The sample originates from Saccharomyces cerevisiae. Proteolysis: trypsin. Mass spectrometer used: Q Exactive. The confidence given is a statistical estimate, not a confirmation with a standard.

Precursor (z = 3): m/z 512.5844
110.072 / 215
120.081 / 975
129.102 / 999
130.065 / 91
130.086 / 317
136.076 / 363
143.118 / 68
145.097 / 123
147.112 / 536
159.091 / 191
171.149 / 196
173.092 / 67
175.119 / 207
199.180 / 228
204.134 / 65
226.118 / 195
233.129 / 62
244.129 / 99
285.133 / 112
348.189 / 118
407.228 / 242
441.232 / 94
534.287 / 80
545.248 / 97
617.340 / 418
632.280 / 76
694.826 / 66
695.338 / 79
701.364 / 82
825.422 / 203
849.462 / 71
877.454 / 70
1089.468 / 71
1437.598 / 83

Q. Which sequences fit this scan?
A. FHRPYWDSVSNK, probability 99%

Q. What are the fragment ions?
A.
129.10  y1-H2O
120.08  imm. F
147.11  y1
136.08  imm. Y
130.09  y1-NH3
110.07  imm. H
159.09  imm. W
348.19  y3
285.13  b2
244.13  y2-NH3
545.25  b8++
441.23  b3
701.36  b5
534.29  y5
632.28  y6-NH3
694.83  y11++

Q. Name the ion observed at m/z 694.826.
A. At m/z 694.826: y11++, corresponding to the last 11 residues (HRPYWDSVSNK), charge 2+.

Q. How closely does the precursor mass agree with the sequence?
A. The calculated m/z equals 512.5845; accordingly, the error equals -0.2 ppm.

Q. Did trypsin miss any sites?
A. None were missed.